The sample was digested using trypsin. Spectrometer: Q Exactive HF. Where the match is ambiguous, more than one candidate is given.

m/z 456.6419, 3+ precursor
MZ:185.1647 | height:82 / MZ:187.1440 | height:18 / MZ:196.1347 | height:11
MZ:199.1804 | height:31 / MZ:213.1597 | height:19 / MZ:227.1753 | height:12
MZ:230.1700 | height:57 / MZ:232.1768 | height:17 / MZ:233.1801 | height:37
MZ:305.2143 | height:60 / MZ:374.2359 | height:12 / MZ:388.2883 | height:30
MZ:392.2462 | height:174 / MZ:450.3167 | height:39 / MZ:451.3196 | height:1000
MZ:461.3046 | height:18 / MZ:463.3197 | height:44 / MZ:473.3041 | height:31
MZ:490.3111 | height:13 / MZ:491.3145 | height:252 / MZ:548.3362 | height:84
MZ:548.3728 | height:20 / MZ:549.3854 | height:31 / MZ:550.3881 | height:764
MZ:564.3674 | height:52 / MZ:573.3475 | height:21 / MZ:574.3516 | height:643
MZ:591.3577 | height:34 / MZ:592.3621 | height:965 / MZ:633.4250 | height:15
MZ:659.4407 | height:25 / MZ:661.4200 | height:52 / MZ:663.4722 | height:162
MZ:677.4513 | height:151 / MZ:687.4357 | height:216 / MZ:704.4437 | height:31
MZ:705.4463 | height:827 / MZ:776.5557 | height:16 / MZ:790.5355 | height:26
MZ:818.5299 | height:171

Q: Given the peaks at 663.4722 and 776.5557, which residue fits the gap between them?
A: The gap equals 113.0835 and corresponds to leucine or isoleucine (L/I), which has a residue mass of 113.0841.

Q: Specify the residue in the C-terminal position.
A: Lysine (K)

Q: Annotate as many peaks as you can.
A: 451.3196 [y1 +K[TMTpro]], 550.3881 [y2 +V], 663.4722 [y3 +L], 776.5557 [y4 +L], 392.2462 [b1 +[TMTpro]-S], 491.3145 [b2 +V], 592.3621 [b3 +T], 705.4463 [b4 +L], 818.5299 [b5 +L], 473.3041 [b2-H2O], 574.3516 [b3-H2O], 687.4357 [b4-H2O], 463.3197 [a2], 564.3674 [a3], 677.4513 [a4], 790.5355 [a5], 185.1647 [LV-CO internal], 199.1804 [LL-CO internal], 213.1597 [LV internal], 227.1753 [LL internal], 305.2143 [intact tag]

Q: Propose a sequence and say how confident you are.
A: [TMTpro]-SVTLLVK[TMTpro]
Match probability: 99%
Also possible: none close

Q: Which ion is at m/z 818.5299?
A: mz=818.5299; ion=b5; description=the first 5 residues (SVTLL), charge 1+